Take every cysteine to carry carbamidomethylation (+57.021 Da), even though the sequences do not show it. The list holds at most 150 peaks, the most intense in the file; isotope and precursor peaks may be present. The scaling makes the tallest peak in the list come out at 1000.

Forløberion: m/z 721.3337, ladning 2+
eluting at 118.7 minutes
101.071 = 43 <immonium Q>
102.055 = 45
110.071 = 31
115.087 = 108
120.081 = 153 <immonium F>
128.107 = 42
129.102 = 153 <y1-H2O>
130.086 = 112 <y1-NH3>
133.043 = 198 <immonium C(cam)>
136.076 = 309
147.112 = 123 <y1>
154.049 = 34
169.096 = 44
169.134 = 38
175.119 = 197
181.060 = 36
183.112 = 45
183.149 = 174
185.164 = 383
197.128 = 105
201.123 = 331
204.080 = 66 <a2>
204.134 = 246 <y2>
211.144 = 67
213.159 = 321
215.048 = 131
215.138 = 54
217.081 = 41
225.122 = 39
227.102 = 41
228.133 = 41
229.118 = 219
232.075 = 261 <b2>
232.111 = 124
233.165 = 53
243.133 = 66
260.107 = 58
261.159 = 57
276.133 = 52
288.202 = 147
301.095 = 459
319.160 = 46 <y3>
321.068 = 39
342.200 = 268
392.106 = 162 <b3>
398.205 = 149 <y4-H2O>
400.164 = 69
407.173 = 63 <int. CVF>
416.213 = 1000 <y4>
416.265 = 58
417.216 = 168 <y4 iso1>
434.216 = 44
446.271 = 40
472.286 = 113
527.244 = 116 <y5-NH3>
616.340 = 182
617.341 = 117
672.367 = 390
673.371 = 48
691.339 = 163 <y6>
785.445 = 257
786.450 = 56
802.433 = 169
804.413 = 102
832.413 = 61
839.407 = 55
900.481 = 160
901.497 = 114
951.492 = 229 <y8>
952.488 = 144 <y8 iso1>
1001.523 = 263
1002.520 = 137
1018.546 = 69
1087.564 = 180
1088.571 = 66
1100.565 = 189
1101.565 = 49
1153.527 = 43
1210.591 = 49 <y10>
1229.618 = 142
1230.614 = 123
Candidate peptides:
  ACCVFIFQPN(+0.98)GK [very strong, 99%]
Modified residues: deamidation on N10; Intensity explained: 33%; Order not shown by the fragments: A1-C2, F5-I6, F7-Q8

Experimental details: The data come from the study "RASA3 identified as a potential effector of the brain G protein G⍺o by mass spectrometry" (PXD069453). Sample origin: Mus musculus. Recorded for this sample: material: whole brain lysate immunoprecipitate; treatment: control IgG IP; extract: gel plug in-gel tryptic digest. Enzyme used for proteolysis: trypsin. Mass spectrometer used: Q Exactive Plus.